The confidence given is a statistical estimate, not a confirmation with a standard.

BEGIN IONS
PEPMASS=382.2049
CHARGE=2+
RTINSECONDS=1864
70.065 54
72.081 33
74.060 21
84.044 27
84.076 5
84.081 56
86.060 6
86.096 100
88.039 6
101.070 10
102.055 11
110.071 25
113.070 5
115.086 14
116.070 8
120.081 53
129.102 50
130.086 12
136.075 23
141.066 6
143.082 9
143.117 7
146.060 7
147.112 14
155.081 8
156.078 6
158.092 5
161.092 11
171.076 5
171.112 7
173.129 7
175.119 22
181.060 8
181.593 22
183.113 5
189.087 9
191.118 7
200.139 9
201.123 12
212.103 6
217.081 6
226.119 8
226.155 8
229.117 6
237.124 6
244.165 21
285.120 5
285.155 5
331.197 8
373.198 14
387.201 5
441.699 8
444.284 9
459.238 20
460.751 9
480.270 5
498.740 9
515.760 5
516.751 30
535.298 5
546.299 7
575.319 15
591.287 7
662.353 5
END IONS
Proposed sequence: TSMLSPK (99%)
Molecular formula: C32H58N8O11S; Theoretical neutral mass: 762.3946 Da; Precursor error: +0.9 ppm; Intensity explained: 44%; Protein match: Vacuolar protein sorting-associated protein 35 (VPS35, Q96QK1); Location: 55-61; Organism: Homo sapiens
Ions assigned:
* 70.065 = Imm-P
* 74.060 = a1
* 84.081 = Imm-K-NH3
* 86.096 = Imm-L/I
* 129.102 = y1-H2O
* 130.086 = y1-NH3
* 147.112 = y1
* 161.092 = a2
* 171.076 = b2-H2O
* 189.087 = b2
* 226.155 = y2-H2O
* 244.165 = y2
* 331.197 = y3
* 373.198 = p-H2O++
* 444.284 = y4
* 575.319 = y5
* 662.353 = y6

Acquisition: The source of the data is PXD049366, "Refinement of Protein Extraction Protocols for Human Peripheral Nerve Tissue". The material is from Homo sapiens. Conditions of this sample: material: sural nerve tissue, fresh frozen; extract: RIPA buffer then 8 M urea, Bullet Blender; dose: 600 µg tissue. The digest was prepared with trypsin. The instrument was Orbitrap Eclipse, and the fragmentation method was HCD.